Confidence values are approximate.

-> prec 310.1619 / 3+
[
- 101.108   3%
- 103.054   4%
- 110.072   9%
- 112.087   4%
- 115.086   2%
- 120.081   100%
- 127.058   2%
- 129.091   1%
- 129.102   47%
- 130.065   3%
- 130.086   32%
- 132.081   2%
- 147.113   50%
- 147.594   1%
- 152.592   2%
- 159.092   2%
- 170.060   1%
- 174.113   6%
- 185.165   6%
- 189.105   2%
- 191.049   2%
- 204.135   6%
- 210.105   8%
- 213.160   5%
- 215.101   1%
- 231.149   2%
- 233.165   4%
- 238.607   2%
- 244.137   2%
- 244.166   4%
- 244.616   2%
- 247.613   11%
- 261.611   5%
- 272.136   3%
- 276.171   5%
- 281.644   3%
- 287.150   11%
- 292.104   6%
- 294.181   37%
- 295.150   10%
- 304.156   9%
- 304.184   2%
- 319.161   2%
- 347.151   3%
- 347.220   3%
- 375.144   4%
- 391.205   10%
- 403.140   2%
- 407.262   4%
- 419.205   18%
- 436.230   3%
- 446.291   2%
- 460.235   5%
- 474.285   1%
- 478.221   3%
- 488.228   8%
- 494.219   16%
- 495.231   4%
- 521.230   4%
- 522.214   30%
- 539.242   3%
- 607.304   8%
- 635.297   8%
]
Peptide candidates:
- FRDCLFK (confidence 99%)
PTMs: none; Chemical formula: C43H65N11O10S; Calculated mass: 927.4637 Da; Mass error: +0.2 ppm; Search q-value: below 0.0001; Stretches of unproven order: none
Labelled peaks: Imm-K = 101.108, Imm-R-NH3 = 112.087, Imm-F = 120.081, y1-H2O = 129.102, y1-NH3 = 130.086, y1 = 147.113, y2²⁺ = 147.594, b2²⁺ = 152.592, y3²⁺ = 204.135, b3²⁺ = 210.105, b4²⁺ = 261.611, internal RD = 272.136, y2-H2O = 276.171, b2-NH3 = 287.150, y2 = 294.181, p-H2O³⁺ = 304.156, internal RDC = 375.144, y6²⁺ = 391.205, y3 = 407.262, b3 = 419.205, internal RDCL = 488.228, a4 = 494.219, b4 = 522.214, a5 = 607.304, b5 = 635.297

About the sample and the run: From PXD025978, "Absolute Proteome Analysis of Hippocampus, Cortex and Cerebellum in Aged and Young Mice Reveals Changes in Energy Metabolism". Taxon: Mus musculus. Experimental condition: strain: C57BL/10J; extract: SDS lysate, MED FASP LysC and trypsin digest. The proteins were cleaved with trypsin. Acquired on Q Exactive HF with HCD.